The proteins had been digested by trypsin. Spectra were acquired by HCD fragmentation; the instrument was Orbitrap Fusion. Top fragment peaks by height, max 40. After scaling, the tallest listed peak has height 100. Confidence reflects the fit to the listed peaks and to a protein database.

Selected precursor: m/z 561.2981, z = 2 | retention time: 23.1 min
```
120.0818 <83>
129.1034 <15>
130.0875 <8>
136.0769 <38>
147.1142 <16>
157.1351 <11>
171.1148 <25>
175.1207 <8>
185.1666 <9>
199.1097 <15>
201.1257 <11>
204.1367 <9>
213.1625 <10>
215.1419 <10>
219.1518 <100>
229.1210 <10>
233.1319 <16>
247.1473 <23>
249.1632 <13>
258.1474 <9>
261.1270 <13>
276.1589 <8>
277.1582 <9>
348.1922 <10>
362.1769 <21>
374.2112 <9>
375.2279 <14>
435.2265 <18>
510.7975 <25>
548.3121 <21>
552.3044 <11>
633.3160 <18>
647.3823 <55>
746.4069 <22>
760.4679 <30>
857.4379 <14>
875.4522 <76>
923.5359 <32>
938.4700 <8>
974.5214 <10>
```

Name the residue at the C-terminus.
Lysine (K)

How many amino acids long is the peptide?
Peptide length = 9 residues.

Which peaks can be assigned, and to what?
imm(F) at 120.0818; y1-H2O at 129.1034; y1-NH3 at 130.0875; y1 at 147.1142; internal VE-CO at 201.1257; a2 at 219.1518; internal VE at 229.1210; b2 at 247.1473; y2-H2O at 258.1474; y2 at 276.1589; a3 at 348.1922; y3 at 375.2279; y5 at 633.3160; y6 at 746.4069; y7-H2O at 857.4379; y7 at 875.4522; y8 at 974.5214

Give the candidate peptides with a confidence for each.
  FVEIEEVEK - almost certain, 99%
Looks chimeric with: TPYIVLSGSGK, 2+, precursor 561.32. Ions: b2 at 199.1097; y2 at 204.1367; b3 at 362.1769; y5 at 435.2265; y6 at 548.3121; y7 at 647.3823; y8 at 760.4679; y9 at 923.5359